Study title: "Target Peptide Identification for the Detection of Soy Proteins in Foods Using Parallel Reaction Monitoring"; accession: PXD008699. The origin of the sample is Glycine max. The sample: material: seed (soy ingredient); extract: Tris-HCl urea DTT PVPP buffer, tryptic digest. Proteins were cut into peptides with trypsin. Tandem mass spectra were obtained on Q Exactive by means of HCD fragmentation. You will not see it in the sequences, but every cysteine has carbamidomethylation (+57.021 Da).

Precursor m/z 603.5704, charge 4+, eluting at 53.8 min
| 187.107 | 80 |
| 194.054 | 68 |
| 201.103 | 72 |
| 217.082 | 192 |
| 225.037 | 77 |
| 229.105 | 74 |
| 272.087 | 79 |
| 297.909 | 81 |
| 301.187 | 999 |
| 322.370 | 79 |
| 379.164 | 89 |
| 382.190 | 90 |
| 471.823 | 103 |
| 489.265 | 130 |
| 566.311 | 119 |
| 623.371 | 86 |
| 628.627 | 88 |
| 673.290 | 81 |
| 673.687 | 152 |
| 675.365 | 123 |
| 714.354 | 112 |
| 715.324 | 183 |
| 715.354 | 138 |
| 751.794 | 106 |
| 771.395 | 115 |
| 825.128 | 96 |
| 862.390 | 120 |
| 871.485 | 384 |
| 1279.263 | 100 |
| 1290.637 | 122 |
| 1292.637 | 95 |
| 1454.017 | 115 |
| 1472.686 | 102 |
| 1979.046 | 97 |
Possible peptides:
* DENDKLFLAMLHIPVSVSTPGK 90%
Elemental formula: C108H175N27O33S; Precursor mass error: -1.7 ppm; Bond coverage: 8 of 21; Residues whose order the peaks leave open: D1-L6, L8-L11, P14-V15, S16-V17, S18-T19, P20-K22
Peaks accounted for: y3 = 301.187, y5 = 489.265, y7 = 675.365, y9 = 871.485, b6 = 715.324, b7 = 862.390, b11 = 1290.637, b12²⁺ = 714.354, y2-NH3 = 187.107, a2 = 217.082, int MLH = 382.190